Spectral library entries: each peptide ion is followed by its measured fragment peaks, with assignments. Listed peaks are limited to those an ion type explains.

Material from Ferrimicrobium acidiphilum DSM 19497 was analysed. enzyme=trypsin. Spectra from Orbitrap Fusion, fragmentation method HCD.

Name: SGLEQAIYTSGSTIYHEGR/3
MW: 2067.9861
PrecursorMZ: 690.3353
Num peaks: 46
232.1418 9 y2
240.0967 8 internal EQ-H2O
243.1341 11 internal LE
258.1092 9 internal EQ
258.1453 25 b3
311.1348 9 internal EQA-H2O
313.1888 7 internal QAI
329.1478 7 internal EQA
359.1931 11 a4
361.1836 9 y3
369.1757 7 b4-H2O
387.1879 25 b4
442.2314 8 internal LEQA
498.2425 22 y4
510.2517 10 y9²⁺
515.2469 10 b5
553.7665 26 y10²⁺
568.2791 7 b6-H2O
569.2623 10 b6-NH3
586.2854 24 b6
604.2910 51 y11²⁺
661.3080 44 y5
676.8204 8 y12-H2O²⁺
685.8225 100 y12²⁺
699.3702 12 b7
733.3586 7 y13-H2O²⁺
733.8607 7 y13-H2O²⁺+i
742.3643 62 y13²⁺
768.8829 8 y14-H2O²⁺
774.3944 15 y6
777.8834 62 y14²⁺
778.3840 72 y14²⁺+i
832.9052 11 y15-H2O²⁺
833.4037 44 y15-NH3²⁺
841.9130 45 y15²⁺
875.4387 14 y7
897.4264 15 y16-H2O²⁺
897.9320 19 y16-H2O²⁺+i
906.4349 27 y16²⁺
906.9355 36 y16²⁺+i
962.4695 12 y8
963.4740 14 b9
1019.4924 31 y9
1106.5251 44 y10
1207.5715 45 y11
1370.6351 36 y12
Estimated probability: 0.99

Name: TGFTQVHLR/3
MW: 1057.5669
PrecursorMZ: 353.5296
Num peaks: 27
110.0710 4 H immonium
112.0866 5 R-NH3 immonium
120.0803 58 F immonium
131.0810 11 a2
158.0923 5 y1-NH3
159.0761 7 b2
175.1184 50 y1
177.1019 23 internal GF-CO
205.0967 8 internal GF
212.1044 4 internal TQ-H2O
213.1343 3 y3²⁺
221.1278 6 internal FT-CO
230.1130 10 internal TQ
249.1233 4 internal FT
288.1315 5 b3-H2O
288.2034 11 y2
318.1847 12 y5-NH3²⁺
368.2187 7 y6-H2O²⁺
377.2216 12 y6²⁺
408.2312 4 y3-NH3
425.2616 26 y3
470.2633 7 y8-H2O²⁺
479.2670 100 y8²⁺
524.3311 40 y4
635.3593 7 y5-NH3
652.3892 30 y5
753.4351 31 y6
Estimated probability: 0.99